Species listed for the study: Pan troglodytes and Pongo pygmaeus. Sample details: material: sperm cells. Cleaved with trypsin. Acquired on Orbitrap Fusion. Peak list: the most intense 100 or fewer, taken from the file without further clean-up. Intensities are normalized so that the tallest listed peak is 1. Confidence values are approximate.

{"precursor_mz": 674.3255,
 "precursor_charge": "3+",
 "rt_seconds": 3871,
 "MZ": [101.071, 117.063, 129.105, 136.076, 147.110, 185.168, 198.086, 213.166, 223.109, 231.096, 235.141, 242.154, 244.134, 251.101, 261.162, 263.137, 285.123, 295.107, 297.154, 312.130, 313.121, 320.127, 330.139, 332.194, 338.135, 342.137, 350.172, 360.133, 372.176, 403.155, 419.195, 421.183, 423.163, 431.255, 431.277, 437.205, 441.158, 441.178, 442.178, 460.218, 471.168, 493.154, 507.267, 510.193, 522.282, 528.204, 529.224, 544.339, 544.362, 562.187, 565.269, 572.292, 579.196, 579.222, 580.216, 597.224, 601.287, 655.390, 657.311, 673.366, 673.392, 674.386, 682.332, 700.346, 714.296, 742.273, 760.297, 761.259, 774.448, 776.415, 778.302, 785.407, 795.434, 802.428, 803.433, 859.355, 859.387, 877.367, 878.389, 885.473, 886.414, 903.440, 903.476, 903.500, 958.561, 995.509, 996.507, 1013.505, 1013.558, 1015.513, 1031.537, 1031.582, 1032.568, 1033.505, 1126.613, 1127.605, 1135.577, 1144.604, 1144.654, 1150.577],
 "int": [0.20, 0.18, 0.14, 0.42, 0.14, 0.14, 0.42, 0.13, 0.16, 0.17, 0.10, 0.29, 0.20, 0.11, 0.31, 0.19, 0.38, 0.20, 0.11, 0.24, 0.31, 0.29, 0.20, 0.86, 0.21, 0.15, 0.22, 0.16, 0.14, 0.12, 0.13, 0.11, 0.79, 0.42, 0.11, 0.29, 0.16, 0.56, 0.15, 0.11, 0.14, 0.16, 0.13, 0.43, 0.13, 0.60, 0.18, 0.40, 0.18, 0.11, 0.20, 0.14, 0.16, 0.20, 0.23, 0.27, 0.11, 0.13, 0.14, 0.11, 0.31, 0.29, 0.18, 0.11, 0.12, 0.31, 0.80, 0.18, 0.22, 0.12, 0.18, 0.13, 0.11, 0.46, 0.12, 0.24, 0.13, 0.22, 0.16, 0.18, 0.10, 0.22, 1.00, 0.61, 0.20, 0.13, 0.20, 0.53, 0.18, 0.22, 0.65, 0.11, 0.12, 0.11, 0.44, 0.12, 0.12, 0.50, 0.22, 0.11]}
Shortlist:
1) (-17.03)-QGGSQSSYVLQTEELVANK	99%
Elemental formula: C86H137N23O33
Precursor error: -10.0 ppm
Bond coverage: 11 of 18
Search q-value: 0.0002
Neutral mass: 2019.955 Da
Stretches of unproven order: Q1-Q5, S7-Y8, A17-N18
Annotation: 903.476 y8 | 332.194 y3 | 760.297 b8-H2O | 423.163 b5-H2O | 1031.537 y9 | 528.204 b6 | 441.178 b5 | 1013.505 y9-H2O | 1144.604 y10 | 802.428 y7 | 1126.613 y10-H2O | 510.193 b6-H2O | 431.255 y4 | 136.076 Y immonium | 198.086 a3 | 544.339 y5 | 437.205 internal SSYV | 597.224 b7-H2O | 859.355 b9-H2O | 877.367 b9 | 350.172 internal SYV | 338.135 internal SSY | 330.139 internal GGSQ | 101.071 Q immonium | 295.107 b4-H2O | 244.134 y2-NH3 | 263.137 internal YV | 778.302 b8 | 885.473 y8-H2O | 761.259 b8-NH3 | 231.096 internal TE | 223.109 internal SY-CO | 442.178 b5 13C | 147.110 y1 | 372.176 internal EEL | 655.390 y6-H2O | 785.407 y7-NH3 | 507.267 y9-H2O(2+) | 803.433 y7 13C | 251.101 internal SY